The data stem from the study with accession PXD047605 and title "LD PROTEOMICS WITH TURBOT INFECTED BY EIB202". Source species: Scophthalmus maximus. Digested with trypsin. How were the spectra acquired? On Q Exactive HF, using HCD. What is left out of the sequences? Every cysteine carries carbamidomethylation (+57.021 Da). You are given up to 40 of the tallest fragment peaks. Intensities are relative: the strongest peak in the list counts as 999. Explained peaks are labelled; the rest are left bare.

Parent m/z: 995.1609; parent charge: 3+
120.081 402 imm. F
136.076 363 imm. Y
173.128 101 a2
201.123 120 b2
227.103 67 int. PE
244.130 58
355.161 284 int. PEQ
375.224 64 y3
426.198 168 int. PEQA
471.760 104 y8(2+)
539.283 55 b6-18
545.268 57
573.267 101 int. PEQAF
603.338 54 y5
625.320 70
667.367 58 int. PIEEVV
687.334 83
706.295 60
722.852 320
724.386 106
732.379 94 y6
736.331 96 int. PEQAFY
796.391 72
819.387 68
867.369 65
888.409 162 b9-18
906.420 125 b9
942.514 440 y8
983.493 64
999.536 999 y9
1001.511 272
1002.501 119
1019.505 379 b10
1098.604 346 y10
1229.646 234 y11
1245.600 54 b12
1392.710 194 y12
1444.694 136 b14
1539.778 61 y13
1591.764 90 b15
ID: SILGGEYDALPEQAFYMVGPIEEVVEK
How sure: secure
Mods: none; Chemical formula: C136H207N29O44S; Bond coverage: 13 of 26; Observed mass: 2982.461 Da